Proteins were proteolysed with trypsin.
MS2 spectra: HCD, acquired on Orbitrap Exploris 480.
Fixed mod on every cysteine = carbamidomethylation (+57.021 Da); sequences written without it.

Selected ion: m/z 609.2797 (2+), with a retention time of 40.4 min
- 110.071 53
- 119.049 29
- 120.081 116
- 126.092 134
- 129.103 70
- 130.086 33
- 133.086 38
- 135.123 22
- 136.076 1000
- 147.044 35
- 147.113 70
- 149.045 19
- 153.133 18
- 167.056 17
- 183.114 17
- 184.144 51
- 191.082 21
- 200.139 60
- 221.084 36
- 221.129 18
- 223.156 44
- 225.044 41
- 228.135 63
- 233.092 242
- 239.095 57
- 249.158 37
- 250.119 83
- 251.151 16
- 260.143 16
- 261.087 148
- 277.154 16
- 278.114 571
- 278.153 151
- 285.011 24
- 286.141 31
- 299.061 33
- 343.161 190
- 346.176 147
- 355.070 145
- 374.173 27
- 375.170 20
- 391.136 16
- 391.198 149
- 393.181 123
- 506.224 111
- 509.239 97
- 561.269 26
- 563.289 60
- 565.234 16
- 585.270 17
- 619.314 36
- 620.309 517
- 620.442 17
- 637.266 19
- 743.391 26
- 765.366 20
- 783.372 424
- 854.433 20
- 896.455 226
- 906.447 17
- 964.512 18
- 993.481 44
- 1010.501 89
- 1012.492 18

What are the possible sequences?
YNLYGK[Malonyl]DMK - secure, 99%

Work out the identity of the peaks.
ion	m/z
y1-H2O+	129.103
y1-NH3+	130.086
Y immonium	136.076
y1+	147.113
a2+	250.119
y2-H2O+	260.143
b2-NH3+	261.087
b2+	278.114
y2+	278.153
b3-NH3+	374.173
y3-H2O+	375.170
b3+	391.198
y3+	393.181

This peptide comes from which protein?
Glutathione S-transferase A3 (Gsta3, P30115), residues 79 to 87.